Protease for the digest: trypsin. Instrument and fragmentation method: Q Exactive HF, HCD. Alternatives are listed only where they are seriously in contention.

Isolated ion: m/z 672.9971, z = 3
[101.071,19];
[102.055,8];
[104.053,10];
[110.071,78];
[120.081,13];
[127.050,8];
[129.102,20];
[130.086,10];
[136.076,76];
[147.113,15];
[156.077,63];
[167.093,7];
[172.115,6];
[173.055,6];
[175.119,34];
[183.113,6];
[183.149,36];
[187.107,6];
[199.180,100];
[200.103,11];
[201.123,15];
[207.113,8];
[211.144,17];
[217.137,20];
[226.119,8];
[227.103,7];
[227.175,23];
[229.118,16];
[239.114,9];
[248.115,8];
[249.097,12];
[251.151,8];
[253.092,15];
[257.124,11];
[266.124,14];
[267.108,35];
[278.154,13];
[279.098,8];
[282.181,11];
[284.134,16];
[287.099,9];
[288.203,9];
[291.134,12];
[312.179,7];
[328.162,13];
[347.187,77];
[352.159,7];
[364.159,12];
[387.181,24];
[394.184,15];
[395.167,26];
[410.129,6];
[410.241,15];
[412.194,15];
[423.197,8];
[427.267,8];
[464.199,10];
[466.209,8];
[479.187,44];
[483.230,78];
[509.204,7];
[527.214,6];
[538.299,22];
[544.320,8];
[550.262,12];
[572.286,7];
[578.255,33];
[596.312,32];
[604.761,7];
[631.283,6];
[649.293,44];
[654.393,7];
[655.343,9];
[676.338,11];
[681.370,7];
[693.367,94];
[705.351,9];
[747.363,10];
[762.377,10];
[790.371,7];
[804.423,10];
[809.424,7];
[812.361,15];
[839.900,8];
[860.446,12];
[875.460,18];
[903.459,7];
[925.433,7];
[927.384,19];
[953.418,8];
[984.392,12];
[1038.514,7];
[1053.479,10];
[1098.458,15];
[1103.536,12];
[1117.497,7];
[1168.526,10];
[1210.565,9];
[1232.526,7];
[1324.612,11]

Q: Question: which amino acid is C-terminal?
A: That is histidine (H).

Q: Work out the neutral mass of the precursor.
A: 2015.969 Da. Working: subtract the proton mass 1.00728 from the m/z, then multiply by 3.

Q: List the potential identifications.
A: LLPEHDVAYDGNPLAQQH (high, 99%)

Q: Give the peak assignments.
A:
a2	199.180
y6	693.367
y4	483.230
imm H	110.071
y6(2+)	347.187
imm Y	136.076
y1	156.077
PEHD internal	479.187
PEHDVA internal	649.293
LP-28 internal	183.149
y2-17	267.108
PEHDV internal	578.255
y5	596.312
y3-17	395.167
b2	227.175
PLAQQ internal	538.299
imm Q	101.071
b8	875.460
LP internal	211.144
y2	284.134
y3-18	394.184
PLAQ internal	410.241
HD internal	253.092
y3	412.194
y2-18	266.124
AQQ internal	328.162
PEH internal	364.159
b12	1324.612
AQ internal	200.103
y6-17	676.338
PLA internal	282.181
QQ internal	257.124
b7	804.423
b6	705.351
b11	1210.565
DGN internal	287.099
imm E	102.055
YD internal	279.098
y4-17	466.209
HDVA internal	423.197
b9	1038.514
PE internal	227.103
HDV internal	352.159
DG internal	173.055

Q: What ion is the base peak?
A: That peak, m/z 199.180, is a2: the first 2 residues (LL), charge 1+, minus CO.

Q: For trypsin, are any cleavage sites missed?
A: Missed cleavages: none.